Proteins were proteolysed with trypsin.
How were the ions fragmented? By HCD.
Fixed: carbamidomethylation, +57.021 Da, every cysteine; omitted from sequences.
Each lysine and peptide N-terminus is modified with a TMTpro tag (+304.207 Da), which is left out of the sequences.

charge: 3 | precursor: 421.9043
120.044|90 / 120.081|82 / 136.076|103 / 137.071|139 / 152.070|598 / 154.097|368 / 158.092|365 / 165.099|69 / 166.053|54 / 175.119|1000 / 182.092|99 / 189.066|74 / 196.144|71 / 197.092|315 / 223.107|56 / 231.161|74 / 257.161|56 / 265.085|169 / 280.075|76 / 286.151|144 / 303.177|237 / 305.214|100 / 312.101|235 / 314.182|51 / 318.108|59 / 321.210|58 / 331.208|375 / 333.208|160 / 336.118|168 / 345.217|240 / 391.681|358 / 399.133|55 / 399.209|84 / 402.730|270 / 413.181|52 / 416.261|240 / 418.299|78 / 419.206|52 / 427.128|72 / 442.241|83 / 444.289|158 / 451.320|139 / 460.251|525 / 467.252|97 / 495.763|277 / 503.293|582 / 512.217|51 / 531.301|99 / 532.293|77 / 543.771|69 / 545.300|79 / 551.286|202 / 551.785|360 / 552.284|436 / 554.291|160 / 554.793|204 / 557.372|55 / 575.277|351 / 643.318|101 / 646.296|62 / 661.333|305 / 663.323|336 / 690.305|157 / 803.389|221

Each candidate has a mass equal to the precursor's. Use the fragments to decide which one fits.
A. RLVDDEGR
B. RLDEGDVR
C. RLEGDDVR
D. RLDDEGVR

The answer is RLDDEGVR, option D. Match counts for b and y ions: 5 for A, 8 for B, 6 for C and 12 for D.

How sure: high, 99%
Ions assigned: y1-17 at 158.092, y1 at 175.119, b1^2+ at 231.161, y2-17 at 257.161, whole tag at 305.214, y3-17 at 314.182, y3 at 331.208, b3^2+ at 345.217, b4^2+ at 402.730, y4-18 at 442.241, y4 at 460.251, b5^2+ at 467.252, b6^2+ at 495.763, b7^2+ at 545.300, b2-17 at 557.372, y5 at 575.277, y6 at 690.305, y7 at 803.389